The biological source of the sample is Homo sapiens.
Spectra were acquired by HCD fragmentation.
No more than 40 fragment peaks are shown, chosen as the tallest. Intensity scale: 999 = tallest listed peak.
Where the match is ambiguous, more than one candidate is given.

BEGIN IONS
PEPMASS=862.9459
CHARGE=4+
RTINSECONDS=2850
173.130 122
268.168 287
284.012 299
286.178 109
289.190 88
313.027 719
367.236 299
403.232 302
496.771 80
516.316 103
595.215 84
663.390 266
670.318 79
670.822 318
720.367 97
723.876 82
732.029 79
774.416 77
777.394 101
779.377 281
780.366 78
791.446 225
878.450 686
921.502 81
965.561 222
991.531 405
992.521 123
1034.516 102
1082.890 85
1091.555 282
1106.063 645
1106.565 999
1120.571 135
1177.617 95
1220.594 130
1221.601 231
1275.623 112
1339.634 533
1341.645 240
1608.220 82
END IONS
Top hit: [+42.0106]-C[+57.0215]YKPHIQVRLGEHNIEVLEGNEQFINAAK
Probability: 90%
Also possible: nothing close
Mods: acetylation on the N-terminus and carbamidomethylation on C1
Precursor mass error: +5.4 ppm
Cleavages seen: 7 of 28
Source protein: Putative trypsin-6 (PRSS3P2, Q8NHM4)
Neutral mass: 3447.754 Da
Order not fixed by the main ion series: C1-L18, G20-E22, A27-K29
Fragment matches: 1106.565 b18-NH3²⁺, 403.232 y4, 1091.555 y10, 663.390 y6, 791.446 y7, 1220.594 y11, 516.316 y5, 289.190 y3, 774.416 y7-NH3